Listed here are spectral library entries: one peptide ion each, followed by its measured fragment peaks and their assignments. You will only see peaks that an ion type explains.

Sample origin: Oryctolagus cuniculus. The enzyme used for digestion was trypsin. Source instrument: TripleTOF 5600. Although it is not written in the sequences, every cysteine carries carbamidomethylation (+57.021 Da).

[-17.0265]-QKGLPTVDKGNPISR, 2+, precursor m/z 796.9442
mz[175.1169]=0.08 y1
mz[199.1073]=0.08 internal PT
mz[222.1216]=0.16 b2-H2O
mz[240.1329]=0.26 b2
mz[262.1494]=0.09 y2
mz[279.1444]=0.21 b3-H2O
mz[297.1533]=0.43 b3
mz[382.2434]=0.67 a4
mz[410.2395]=0.26 b4
mz[413.2015]=0.19 internal PTVD
mz[455.2617]=0.10 y4-NH3
mz[472.2862]=0.33 y4
mz[541.2946]=0.08 internal PTVDK
mz[569.3000]=0.09 y5-NH3
mz[586.3272]=0.09 y5
mz[643.3533]=0.47 y6
mz[771.4514]=0.76 y7
mz[822.4419]=0.08 b8
mz[886.4765]=0.51 y8
mz[985.5462]=0.36 y9
mz[1086.5917]=0.20 y10
mz[1165.6411]=0.07 y11-H2O
mz[1166.6343]=0.16 y11-NH3
mz[1183.6407]=1.00 y11
Certainty: almost certain

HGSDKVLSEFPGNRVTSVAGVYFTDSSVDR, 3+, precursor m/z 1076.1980
mz[110.0719]=0.42 H immonium
mz[136.0762]=0.10 Y immonium
mz[167.0943]=0.10 a2
mz[175.1203]=0.27 y1
mz[195.0883]=0.50 b2
mz[244.1292]=0.09 internal DK
mz[273.1206]=0.14 y2-NH3
mz[282.1192]=0.15 b3
mz[397.1468]=0.43 b4
mz[476.2474]=0.08 y4
mz[525.2437]=0.26 b5
mz[545.2659]=0.07 y5-H2O
mz[563.2794]=1.00 y5
mz[596.3156]=0.15 a6
mz[606.2977]=0.39 b6-H2O
mz[624.3088]=0.15 b6
mz[678.3066]=0.09 y6
mz[737.3888]=0.12 b7
mz[779.3527]=0.12 y7
mz[926.4232]=0.18 y8
mz[1089.4761]=0.18 y9
mz[1100.5452]=0.15 b10
mz[1245.5896]=0.53 y11
mz[1316.6085]=0.24 y12
mz[1415.7170]=0.24 y26++
mz[2127.0281]=0.19 y20
mz[2274.1067]=0.23 y21
mz[2403.1663]=0.08 y22
mz[2603.2737]=0.34 y24
mz[2702.3481]=0.24 y25
mz[2945.4702]=0.08 y27
mz[3226.5725]=0.38 precursor
Certainty: almost certain

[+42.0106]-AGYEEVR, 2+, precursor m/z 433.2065
mz[114.0555]=0.08 b1
mz[136.0759]=0.62 Y immonium
mz[175.1173]=0.29 y1
mz[193.0967]=0.41 internal GY-CO
mz[221.0892]=0.17 internal GY
mz[257.1653]=0.11 y2-NH3
mz[259.0930]=0.10 internal EE
mz[274.1874]=0.23 y2
mz[385.2151]=0.05 y3-H2O
mz[403.2280]=0.28 y3
mz[424.2030]=0.07 precursor-H2O++
mz[532.2688]=1.00 y4
mz[695.3221]=0.28 y5
mz[752.3586]=0.48 y6
Certainty: almost certain

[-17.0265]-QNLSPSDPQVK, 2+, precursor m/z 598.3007
mz[129.1016]=0.07 y1-H2O
mz[130.0850]=0.06 y1-NH3
mz[201.1239]=0.06 internal LS
mz[226.0816]=0.15 b2
mz[226.1193]=0.45 internal PQ
mz[246.1851]=0.11 y2
mz[300.1187]=0.16 internal PSD
mz[311.1689]=0.16 a3
mz[325.1872]=0.22 internal PQV
mz[339.1691]=0.12 b3
mz[341.1453]=0.06 internal DPQ
mz[357.2136]=0.09 y3-NH3
mz[385.7098]=0.14 y7++
mz[387.1501]=0.05 internal SPSD
mz[408.1916]=0.06 b4-H2O
mz[409.1689]=0.17 b4-NH3
mz[426.1964]=0.18 b4
mz[428.1775]=0.06 internal SDPQ
mz[471.2927]=1.00 y4
mz[586.3186]=0.09 y5
mz[624.3023]=0.15 internal PSDPQV
mz[673.3458]=0.17 y6
mz[770.4045]=0.93 y7
mz[857.4239]=0.20 y8
Certainty: almost certain